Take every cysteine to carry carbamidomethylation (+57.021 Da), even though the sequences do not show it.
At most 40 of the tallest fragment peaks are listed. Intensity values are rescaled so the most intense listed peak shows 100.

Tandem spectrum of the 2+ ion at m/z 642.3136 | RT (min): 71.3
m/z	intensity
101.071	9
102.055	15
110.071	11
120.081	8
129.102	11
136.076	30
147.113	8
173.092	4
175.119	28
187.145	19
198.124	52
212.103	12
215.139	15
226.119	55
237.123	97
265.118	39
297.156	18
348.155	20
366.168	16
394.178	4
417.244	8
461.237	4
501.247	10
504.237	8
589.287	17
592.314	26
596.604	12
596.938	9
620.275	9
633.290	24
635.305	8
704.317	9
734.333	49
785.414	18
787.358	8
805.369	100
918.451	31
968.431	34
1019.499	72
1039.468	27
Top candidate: TYTLATEEAER
Confidence: confident
Calculated monoisotopic mass: 1282.6041 Da | Error: +6.6 ppm | Intensity explained: 62% | Bond coverage: 7 of 10 | From protein: COP9 signalosome complex subunit 6 (COPS6, Q7L5N1) | Position in protein: 187-197 | Species: Homo sapiens | Order not fixed by the main ion series: T1-Y2, E8-E10
Assignments:
m/z 102.06: imm(E)
m/z 136.08: imm(Y)
m/z 173.09: int. AT
m/z 175.12: y1+
m/z 187.15: int. TL-CO
m/z 215.14: int. TL
m/z 237.12: a2+
m/z 265.12: b2+
m/z 348.16: b3-H2O+
m/z 366.17: b3+
m/z 394.18: y7-H2O++
m/z 461.24: b4-H2O+
m/z 501.25: y9-H2O++
m/z 504.24: y4+
m/z 633.29: y5+
m/z 734.33: y6+
m/z 787.36: y7-H2O+
m/z 805.37: y7+
m/z 918.45: y8+
m/z 1019.50: y9+

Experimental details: Organism: Homo sapiens. The sample: material: colorectal tissue, microdissected cells (FFPE); clinical group: cancer. How were the ions fragmented? By HCD.